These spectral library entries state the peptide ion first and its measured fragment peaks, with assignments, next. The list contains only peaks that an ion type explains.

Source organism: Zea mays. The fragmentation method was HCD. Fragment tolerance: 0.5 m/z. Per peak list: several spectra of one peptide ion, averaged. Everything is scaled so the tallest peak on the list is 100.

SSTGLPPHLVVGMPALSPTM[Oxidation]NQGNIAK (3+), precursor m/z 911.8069
147.1|15(y1)  218.2|17(y2)
445.3|17(y4)  502.5|19(y5)
589.1|27(y11^2+)  729.7|24(y14^2+)
744.5|19(y7)  890.6|19(b9)
891.6|17(y8)  989.6|21(b10)
992.6|17(y9)  1088.7|22(b11)
1089.6|100(y10)  1090.6|44(y10 iso1)
1145.7|31(b12)  1146.7|17(b12 iso1)
1176.6|55(y11)  1177.7|30(y11 iso1)
1276.8|65(b13)  1277.8|43(b13 iso1)
1444.9|18(b15)
Est. probability: 99%

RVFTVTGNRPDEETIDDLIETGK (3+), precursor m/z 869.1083
147.1|13(y1)  204.1|14(y2)
305.2|23(y3)  416.3|8(y4-H2O)
434.3|12(y4)  516.5|8(b9^2+)
622.6|36(b11^2+)  660.5|8(y6)
686.7|8(b12^2+)  801.7|10(b21^3+ or b14^2+)
863.3|21(parent-H2O^3+)  916.2|30(b16^2+)
973.7|100(b17^2+)  1030.3|49(b18^2+)
1086.8|28(b19^2+)  1151.3|42(b20^2+)
1192.9|8(b21-H2O^2+)  1230.3|11(b22^2+)
Est. probability: 99%

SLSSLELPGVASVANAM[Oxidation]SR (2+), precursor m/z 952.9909
173.1|8(a2)  201.2|11(b2)
270.1|11(b3-H2O)  288.2|7(b3)
357.2|9(b4-H2O)  470.3|9(b5-H2O)
588.5|7(y12^2+)  599.4|12(b6-H2O)
617.5|8(b6)  665.5|8(y6)
712.5|7(b7-H2O)  851.5|11(y8)
922.6|17(y9)  923.5|7(y9 iso1)
1078.6|7(y11)  1175.7|100(y12)
1176.7|37(y12 iso1)  1288.8|14(y13)
1289.7|7(y13 iso1)  1417.9|8(y14)
Est. probability: 99%